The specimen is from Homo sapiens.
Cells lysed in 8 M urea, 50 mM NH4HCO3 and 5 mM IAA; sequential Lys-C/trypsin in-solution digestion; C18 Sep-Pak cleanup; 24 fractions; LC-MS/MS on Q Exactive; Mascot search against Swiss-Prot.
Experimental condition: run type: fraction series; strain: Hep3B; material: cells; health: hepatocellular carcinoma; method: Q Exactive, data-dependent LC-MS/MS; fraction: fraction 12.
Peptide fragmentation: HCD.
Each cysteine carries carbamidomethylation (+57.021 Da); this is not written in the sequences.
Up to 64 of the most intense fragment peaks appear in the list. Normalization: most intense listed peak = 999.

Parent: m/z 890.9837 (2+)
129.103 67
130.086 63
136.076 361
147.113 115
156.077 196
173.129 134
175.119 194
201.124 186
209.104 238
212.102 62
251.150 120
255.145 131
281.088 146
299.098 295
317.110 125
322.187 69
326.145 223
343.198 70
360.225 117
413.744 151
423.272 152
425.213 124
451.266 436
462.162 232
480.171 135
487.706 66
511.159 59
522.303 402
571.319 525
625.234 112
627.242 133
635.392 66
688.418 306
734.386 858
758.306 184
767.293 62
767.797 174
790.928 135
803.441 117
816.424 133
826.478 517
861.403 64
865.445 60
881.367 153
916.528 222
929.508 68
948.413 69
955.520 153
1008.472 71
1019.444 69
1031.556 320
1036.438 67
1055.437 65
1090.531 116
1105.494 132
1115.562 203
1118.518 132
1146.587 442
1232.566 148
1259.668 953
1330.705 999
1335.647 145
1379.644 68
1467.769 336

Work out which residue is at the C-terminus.
It is arginine (R).

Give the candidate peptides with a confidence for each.
SLIHALDDLDMVAIVR [firm]

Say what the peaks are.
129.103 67 ?
130.086 63 ?
136.076 361 ?
147.113 115 ?
156.077 196 ?
173.129 134 a2
175.119 194 y1
201.124 186 b2
209.104 238 internal HA
212.102 62 ?
251.150 120 internal IH
255.145 131 ?
281.088 146 ?
299.098 295 ?
317.110 125 ?
322.187 69 internal IHA
326.145 223 ?
343.198 70 ?
360.225 117 ?
413.744 151 ?
423.272 152 a4
425.213 124 ?
451.266 436 b4
462.162 232 ?
480.171 135 ?
487.706 66 ?
511.159 59 ?
522.303 402 b5
571.319 525 ?
625.234 112 ?
627.242 133 ?
635.392 66 b6
688.418 306 y6
734.386 858 y13(2+)
758.306 184 ?
767.293 62 ?
767.797 174 ?
790.928 135 y14(2+)
803.441 117 y7
816.424 133 ?
826.478 517 ?
861.403 64 ?
865.445 60 b8
881.367 153 ?
916.528 222 y8
929.508 68 ?
948.413 69 ?
955.520 153 ?
1008.472 71 ?
1019.444 69 ?
1031.556 320 y9
1036.438 67 ?
1055.437 65 ?
1090.531 116 ?
1105.494 132 ?
1115.562 203 ?
1118.518 132 ?
1146.587 442 y10
1232.566 148 ?
1259.668 953 y11
1330.705 999 y12
1335.647 145 ?
1379.644 68 ?
1467.769 336 y13
Probable second peptide in the scan: YRQENQEAVGGFFSQIGELYVVH/3 at m/z 890.77, with 156.077: y1 | 255.145: y2 | 816.424: y7 | 929.508: y8 | 948.413: b7 | 1118.518: b9 | 1232.566: b11 | 1379.644: b12